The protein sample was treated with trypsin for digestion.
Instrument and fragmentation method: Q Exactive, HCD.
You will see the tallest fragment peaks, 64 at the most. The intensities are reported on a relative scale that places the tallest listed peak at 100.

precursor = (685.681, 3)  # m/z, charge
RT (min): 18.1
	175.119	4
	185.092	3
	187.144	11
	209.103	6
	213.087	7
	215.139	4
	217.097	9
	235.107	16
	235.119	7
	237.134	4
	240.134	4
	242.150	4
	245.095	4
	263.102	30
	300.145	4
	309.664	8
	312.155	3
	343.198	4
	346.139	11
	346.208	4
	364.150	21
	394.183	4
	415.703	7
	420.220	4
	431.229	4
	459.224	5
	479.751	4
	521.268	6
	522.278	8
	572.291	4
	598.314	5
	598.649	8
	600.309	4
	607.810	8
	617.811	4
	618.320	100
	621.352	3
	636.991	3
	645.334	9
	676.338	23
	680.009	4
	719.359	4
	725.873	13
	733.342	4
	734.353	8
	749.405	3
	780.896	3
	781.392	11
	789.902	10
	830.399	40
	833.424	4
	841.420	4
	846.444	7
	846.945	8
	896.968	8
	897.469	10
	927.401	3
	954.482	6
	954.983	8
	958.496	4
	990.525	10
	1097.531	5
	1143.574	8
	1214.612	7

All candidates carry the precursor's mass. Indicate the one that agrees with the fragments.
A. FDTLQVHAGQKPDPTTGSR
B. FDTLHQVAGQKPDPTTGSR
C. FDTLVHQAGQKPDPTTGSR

FDTLQVHAGQKPDPTTGSR (A). b and y ions matched in the spectrum: 25 for A, 23 for B and 23 for C.

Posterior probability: 99%
Annotated peaks: 175.12 y1+; 185.09 internal PD-CO; 187.14 internal TL-CO; 209.10 internal HA; 213.09 internal PD; 215.14 internal TL; 235.11 a2+; 237.13 internal VH; 242.15 internal LQ; 245.10 b2-H2O+; 263.10 b2+; 309.66 y6++; 343.20 internal TLQ; 346.14 b3-H2O+; 364.15 b3+; 394.18 internal HAGQ; 415.70 y8++; 420.22 y4+; 459.22 b4-H2O+; 479.75 y9++; 521.27 y5+; 572.29 y11++; 598.31 y17+++; 598.65 y17+++ iso1; 600.31 y6-H2O+; 607.81 y12++; 618.32 y6+; 676.34 y13++; 680.01 parent-NH3+++; 719.36 b13++; 725.87 y14++; 733.34 y7+; 780.90 y15-H2O++; 781.39 y15-NH3++; 789.90 y15++; 830.40 y8+; 841.42 b7+; 846.44 y16++; 846.95 y16++ iso1; 896.97 y17++; 897.47 y17++ iso1; 954.48 y18++; 954.98 y18++ iso1; 958.50 y9+; 1097.53 b10+; 1143.57 y11+; 1214.61 y12+